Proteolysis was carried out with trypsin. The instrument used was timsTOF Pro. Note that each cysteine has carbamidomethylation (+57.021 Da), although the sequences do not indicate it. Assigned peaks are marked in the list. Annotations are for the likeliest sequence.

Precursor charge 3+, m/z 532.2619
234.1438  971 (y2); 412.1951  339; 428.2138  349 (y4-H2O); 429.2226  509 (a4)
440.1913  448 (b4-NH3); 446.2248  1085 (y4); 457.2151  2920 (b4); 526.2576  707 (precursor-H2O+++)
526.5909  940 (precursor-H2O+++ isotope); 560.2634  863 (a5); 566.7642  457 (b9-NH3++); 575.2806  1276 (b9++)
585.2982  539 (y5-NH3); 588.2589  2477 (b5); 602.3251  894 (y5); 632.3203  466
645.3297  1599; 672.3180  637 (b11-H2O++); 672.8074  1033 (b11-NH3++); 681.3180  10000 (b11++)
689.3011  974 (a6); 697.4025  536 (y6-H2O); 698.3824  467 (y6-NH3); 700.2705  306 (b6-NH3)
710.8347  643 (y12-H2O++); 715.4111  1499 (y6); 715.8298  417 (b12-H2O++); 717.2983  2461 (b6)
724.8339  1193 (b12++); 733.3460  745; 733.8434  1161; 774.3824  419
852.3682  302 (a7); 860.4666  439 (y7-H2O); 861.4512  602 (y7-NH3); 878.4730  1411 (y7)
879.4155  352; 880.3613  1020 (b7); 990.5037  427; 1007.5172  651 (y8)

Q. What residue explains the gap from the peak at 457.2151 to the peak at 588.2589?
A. The two peaks differ by 131.0438; this matches methionine (M), residue mass 131.0405.

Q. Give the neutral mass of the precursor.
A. Neutral mass: 1593.764 Da; formula: (m/z − 1.00728) × 3.

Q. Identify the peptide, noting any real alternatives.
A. RNGEMEYLRPDSK
Confidence: 99%

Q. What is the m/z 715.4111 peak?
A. m/z 715.4111 is due to y6, that is, the last 6 residues (LRPDSK), charge 1+.

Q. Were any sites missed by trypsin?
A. The peptide has 1, after R1.

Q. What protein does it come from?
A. S-adenosylmethionine synthase (OKA104_LOCUS16614, A0A818ZD31, Adineta steineri), residues 162 to 174 (not unique: other genes encoding it, 2).